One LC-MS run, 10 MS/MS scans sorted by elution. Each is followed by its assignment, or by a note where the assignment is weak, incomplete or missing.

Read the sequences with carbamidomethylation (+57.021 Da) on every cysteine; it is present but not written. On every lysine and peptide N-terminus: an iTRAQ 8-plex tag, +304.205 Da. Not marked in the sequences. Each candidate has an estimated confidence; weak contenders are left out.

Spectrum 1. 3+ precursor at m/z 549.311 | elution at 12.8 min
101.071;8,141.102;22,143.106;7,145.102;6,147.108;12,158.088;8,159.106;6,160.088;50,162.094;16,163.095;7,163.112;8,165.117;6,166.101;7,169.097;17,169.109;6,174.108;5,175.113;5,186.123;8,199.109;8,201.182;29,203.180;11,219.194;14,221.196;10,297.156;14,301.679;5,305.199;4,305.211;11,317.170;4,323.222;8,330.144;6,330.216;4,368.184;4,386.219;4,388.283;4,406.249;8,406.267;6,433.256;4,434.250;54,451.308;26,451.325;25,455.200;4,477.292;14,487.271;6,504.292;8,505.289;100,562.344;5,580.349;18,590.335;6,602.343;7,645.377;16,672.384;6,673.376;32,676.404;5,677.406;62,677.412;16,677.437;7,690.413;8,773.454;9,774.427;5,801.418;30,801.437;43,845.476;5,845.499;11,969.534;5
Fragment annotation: 677.412 -> y3, 845.499 -> y5, 434.250 -> b1, 505.289 -> b2, 602.343 -> b3, 673.376 -> b4, 801.437 -> b5, 969.534 -> b7, 562.344 -> y2-H2O, 477.292 -> a2, 297.156 -> int PAQ, 101.071 -> imm Q, 305.211 -> intact tag
Putative IDs:
1. EAPAQPAPEK 0.99
Monoisotopic mass: 1644.9296 Da
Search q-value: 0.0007
Precursor neutral mass: 1644.911 Da

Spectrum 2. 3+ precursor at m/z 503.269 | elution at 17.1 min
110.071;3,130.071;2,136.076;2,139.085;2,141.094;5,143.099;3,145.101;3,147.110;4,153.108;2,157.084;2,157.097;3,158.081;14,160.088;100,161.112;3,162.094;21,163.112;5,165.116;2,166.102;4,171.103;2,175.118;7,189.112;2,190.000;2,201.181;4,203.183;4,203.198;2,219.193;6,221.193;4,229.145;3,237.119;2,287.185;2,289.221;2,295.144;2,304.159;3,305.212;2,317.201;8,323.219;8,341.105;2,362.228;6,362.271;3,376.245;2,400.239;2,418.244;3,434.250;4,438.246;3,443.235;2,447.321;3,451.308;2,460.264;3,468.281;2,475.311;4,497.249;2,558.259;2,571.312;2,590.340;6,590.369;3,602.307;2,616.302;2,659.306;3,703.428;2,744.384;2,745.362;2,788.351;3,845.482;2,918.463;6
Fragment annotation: 175.118 -> y1, 304.159 -> y2, 460.264 -> y3, 918.463 -> y7, 362.228 -> b1, 475.311 -> b2, 590.340 -> b3, 703.428 -> b4, 443.235 -> y3-NH3, 558.259 -> y4-NH3, 659.306 -> y5-NH3, 788.351 -> y6-NH3, 447.321 -> a2, 305.212 -> intact tag
Putative IDs:
1. GLDLETDRER 0.99
Monoisotopic mass: 1506.7945 Da
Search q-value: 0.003
Precursor neutral mass: 1506.785 Da

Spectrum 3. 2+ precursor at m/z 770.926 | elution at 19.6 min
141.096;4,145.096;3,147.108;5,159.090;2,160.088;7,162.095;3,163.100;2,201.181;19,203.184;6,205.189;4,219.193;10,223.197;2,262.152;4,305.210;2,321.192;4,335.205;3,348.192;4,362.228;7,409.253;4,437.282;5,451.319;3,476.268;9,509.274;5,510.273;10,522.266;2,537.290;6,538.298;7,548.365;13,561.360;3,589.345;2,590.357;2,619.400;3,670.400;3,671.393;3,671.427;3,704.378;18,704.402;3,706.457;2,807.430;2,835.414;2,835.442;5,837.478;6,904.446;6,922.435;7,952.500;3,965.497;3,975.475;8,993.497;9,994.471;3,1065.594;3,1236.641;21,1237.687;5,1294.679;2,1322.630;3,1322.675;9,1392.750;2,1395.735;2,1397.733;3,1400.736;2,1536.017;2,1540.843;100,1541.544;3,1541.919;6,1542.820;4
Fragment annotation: 451.319 -> y1, 548.365 -> y2, 619.400 -> y3, 837.478 -> y5, 952.500 -> y6, 1065.594 -> y7, 362.228 -> b1, 476.268 -> b2, 589.345 -> b3, 704.378 -> b4, 835.442 -> b5, 922.435 -> b6, 993.497 -> b7, 904.446 -> b6-H2O, 975.475 -> b7-H2O, 561.360 -> a3, 807.430 -> a5, 965.497 -> a7, 1540.843 -> p, 305.210 -> intact tag
Putative IDs:
1. GNLDMSAPK 0.99
Monoisotopic mass: 1539.8540 Da
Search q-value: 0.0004
Precursor neutral mass: 1539.837 Da

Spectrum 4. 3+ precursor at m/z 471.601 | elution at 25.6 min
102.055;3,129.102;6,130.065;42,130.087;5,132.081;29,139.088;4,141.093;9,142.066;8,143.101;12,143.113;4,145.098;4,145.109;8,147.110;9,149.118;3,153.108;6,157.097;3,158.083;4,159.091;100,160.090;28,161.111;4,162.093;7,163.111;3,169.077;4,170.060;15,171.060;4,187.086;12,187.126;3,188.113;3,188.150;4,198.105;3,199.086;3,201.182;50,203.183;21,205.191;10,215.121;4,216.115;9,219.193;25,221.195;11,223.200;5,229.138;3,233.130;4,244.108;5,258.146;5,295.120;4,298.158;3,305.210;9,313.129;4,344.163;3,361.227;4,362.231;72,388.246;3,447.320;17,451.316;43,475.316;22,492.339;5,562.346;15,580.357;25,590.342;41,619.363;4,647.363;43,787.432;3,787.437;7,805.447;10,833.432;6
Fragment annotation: 451.316 -> y1, 580.357 -> y2, 362.231 -> b1, 475.316 -> b2, 590.342 -> b3, 647.363 -> b4, 805.447 -> y4-H2O, 447.320 -> a2, 562.346 -> a3, 619.363 -> a4, 244.108 -> int GW, 102.055 -> imm E, 159.091 -> imm W, 305.210 -> intact tag
Putative IDs:
1. GLDGWEK 0.99
Monoisotopic mass: 1411.7921 Da
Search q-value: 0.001
Precursor neutral mass: 1411.781 Da

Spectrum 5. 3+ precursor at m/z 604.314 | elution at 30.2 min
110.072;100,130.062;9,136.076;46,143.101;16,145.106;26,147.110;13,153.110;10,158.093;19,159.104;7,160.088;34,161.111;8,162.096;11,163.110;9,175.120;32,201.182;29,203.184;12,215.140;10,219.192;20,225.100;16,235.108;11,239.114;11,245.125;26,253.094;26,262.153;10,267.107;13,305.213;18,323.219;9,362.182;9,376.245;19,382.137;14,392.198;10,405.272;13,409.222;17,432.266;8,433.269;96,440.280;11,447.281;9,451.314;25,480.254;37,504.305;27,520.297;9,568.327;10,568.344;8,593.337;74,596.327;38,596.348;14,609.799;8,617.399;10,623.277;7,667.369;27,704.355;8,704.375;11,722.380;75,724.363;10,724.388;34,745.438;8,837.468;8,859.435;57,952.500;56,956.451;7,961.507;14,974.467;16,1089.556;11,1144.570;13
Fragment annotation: 175.120 -> y1, 262.153 -> y2, 409.222 -> y3, 480.254 -> y4, 593.337 -> y5, 722.380 -> y6, 859.435 -> y7, 974.467 -> y8, 1144.570 -> y10, 433.269 -> b1, 596.327 -> b2, 667.369 -> b3, 724.388 -> b4, 837.468 -> b5, 952.500 -> b6, 1089.556 -> b7, 609.799 -> b8^2+, 158.093 -> y1-NH3, 245.125 -> y2-NH3, 392.198 -> y3-NH3, 704.375 -> y6-H2O, 956.451 -> y8-H2O, 405.272 -> a1, 568.344 -> a2, 225.100 -> int DH-CO, 235.108 -> int YA, 239.114 -> int HE-CO, 253.094 -> int DH, 267.107 -> int HE, 382.137 -> int DHE, 110.072 -> imm H, 136.076 -> imm Y, 305.213 -> intact tag
Putative IDs:
1. QYAGLDHELAFSR 0.99
Monoisotopic mass: 1809.9317 Da
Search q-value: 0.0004
Precursor neutral mass: 1809.920 Da

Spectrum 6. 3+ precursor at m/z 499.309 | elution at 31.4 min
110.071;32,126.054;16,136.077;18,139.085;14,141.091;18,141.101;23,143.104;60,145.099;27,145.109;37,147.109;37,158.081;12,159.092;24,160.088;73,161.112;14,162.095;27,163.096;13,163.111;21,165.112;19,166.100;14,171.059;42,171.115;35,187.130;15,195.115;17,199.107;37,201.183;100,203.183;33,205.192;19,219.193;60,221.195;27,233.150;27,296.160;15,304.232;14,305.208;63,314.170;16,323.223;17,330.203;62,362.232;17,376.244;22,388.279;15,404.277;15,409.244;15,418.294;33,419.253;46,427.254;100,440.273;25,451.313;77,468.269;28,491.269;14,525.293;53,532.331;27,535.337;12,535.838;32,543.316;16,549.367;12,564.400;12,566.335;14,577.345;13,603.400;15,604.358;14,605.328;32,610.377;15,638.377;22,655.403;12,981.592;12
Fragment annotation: 451.313 -> y1, 419.253 -> b1, 605.328 -> b2, 577.345 -> a2, 159.092 -> imm W
Putative IDs:
1. NWVLVEK 0.35
2. NLLADTLK 0.05
3. anything else 0.60
Precursor neutral mass: 1494.905 Da

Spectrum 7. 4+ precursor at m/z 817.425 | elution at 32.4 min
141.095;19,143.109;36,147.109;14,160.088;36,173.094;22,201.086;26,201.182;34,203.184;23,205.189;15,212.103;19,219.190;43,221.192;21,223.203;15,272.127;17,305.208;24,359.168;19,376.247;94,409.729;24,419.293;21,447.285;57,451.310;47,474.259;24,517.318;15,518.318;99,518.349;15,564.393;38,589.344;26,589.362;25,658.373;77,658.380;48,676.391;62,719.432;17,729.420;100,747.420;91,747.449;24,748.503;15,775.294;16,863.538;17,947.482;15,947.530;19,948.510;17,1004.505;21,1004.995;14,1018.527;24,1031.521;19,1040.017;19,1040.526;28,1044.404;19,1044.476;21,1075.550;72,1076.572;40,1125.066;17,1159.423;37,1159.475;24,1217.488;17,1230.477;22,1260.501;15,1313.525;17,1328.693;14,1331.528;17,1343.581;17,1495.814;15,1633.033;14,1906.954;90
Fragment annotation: 451.310 -> y1, 564.393 -> y2, 748.503 -> y4, 863.538 -> y5, 1906.954 -> y15, 1004.505 -> y16^2+, 1040.017 -> y17^2+, 1125.066 -> y19^2+, 376.247 -> b1, 447.285 -> b2, 518.318 -> b3, 589.362 -> b4, 676.391 -> b5, 747.420 -> b6, 947.482 -> b8, 1018.527 -> b9, 1075.550 -> b10, 1031.521 -> y17-NH3^2+, 658.380 -> b5-H2O, 729.420 -> b6-H2O, 419.293 -> a2, 719.432 -> a6, 201.086 -> int AE, 305.208 -> intact tag, 1040.526 -> y17^2+ iso1
Putative IDs:
1. AAAASAAEAGIATPGTEGERDSDDALLK 0.99
Monoisotopic mass: 3265.6888 Da
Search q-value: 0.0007
Precursor neutral mass: 3265.671 Da

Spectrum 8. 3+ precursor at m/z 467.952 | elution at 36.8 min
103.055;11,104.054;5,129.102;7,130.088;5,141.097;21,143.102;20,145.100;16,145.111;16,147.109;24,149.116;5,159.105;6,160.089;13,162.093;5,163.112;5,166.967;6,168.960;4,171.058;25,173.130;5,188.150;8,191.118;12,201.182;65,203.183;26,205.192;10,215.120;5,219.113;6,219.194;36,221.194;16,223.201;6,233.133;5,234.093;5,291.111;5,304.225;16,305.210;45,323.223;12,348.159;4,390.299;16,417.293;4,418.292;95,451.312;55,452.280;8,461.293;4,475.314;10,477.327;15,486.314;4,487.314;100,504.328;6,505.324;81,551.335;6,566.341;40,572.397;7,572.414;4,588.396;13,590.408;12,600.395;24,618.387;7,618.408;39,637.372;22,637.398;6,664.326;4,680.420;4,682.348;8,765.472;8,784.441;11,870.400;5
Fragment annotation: 451.312 -> y1, 566.341 -> y2, 637.372 -> y3, 784.441 -> y4, 418.292 -> b1, 505.324 -> b2, 618.408 -> b3, 765.472 -> b4, 487.314 -> b2-H2O, 600.395 -> b3-H2O, 390.299 -> a1, 477.327 -> a2, 590.408 -> a3, 305.210 -> intact tag
Putative IDs:
1. LSIFADK 0.99
Monoisotopic mass: 1400.8489 Da
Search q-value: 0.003
Precursor neutral mass: 1400.834 Da

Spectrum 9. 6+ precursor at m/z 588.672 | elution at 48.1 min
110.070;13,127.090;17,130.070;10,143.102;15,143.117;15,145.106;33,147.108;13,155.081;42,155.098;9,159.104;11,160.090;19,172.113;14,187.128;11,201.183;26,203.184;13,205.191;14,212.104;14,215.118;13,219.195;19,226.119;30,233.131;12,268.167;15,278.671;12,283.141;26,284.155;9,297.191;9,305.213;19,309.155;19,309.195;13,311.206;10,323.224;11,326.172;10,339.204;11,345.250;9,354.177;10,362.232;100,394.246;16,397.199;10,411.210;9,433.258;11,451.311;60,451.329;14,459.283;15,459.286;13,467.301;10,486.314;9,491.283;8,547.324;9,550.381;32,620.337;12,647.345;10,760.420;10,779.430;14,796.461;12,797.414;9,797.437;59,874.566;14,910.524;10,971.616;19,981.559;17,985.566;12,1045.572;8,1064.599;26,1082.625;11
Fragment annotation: 451.311 -> y1, 550.381 -> y2, 874.566 -> y6, 971.616 -> y7, 486.314 -> y7^2+, 362.232 -> b1, 459.286 -> b2, 797.437 -> b6, 910.524 -> b7, 981.559 -> b8, 1082.625 -> b9, 779.430 -> b6-H2O, 1064.599 -> b9-H2O, 226.119 -> int GAP, 309.155 -> int PGPG, 354.177 -> int APGQ, 305.213 -> intact tag
Putative IDs:
1. GPPPSGIATLVSGIAGGGAPGQAPGALPGPGLVK 0.90
Monoisotopic mass: 3526.0133 Da
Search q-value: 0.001
Precursor neutral mass: 3525.988 Da

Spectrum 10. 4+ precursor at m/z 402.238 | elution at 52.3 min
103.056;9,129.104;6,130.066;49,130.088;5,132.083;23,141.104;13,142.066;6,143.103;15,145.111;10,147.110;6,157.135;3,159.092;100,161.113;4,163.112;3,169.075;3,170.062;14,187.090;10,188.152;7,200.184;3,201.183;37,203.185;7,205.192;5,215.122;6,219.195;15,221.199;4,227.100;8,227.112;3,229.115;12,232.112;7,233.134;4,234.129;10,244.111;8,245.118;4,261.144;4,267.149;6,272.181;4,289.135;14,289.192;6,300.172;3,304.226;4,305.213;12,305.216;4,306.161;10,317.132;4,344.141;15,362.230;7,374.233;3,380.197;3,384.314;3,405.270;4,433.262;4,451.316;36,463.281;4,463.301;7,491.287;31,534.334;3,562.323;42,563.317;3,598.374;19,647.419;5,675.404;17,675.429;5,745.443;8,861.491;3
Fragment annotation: 451.316 -> y1, 598.374 -> y2, 745.443 -> y3, 491.287 -> b1, 562.323 -> b2, 675.404 -> b3, 861.491 -> b4, 463.301 -> a1, 534.334 -> a2, 647.419 -> a3, 159.092 -> imm W
Putative IDs:
1. WALWFFK 0.98
Monoisotopic mass: 1604.9329 Da
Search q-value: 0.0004
Precursor neutral mass: 1604.923 Da

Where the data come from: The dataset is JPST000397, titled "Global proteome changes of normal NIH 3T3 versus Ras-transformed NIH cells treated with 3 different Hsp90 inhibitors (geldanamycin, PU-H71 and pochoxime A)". Species: Mus musculus. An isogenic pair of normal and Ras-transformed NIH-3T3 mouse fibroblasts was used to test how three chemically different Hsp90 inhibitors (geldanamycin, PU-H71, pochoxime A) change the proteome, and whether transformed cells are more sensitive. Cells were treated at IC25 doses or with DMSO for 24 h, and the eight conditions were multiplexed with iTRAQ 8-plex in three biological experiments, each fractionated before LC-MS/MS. Sample details: material: cultured fibroblast cells; time: 24 h treatment; medium: DMEM with 10% fetal bovine serum; mixed in run: normal NIH-3T3 and Ras-transformed NIH-3T3 cells treated with vehicle (DMSO), geldanamycin, PU-H71 or pochoxime A. The enzyme used for digestion was trypsin. Instrument = TripleTOF 5600.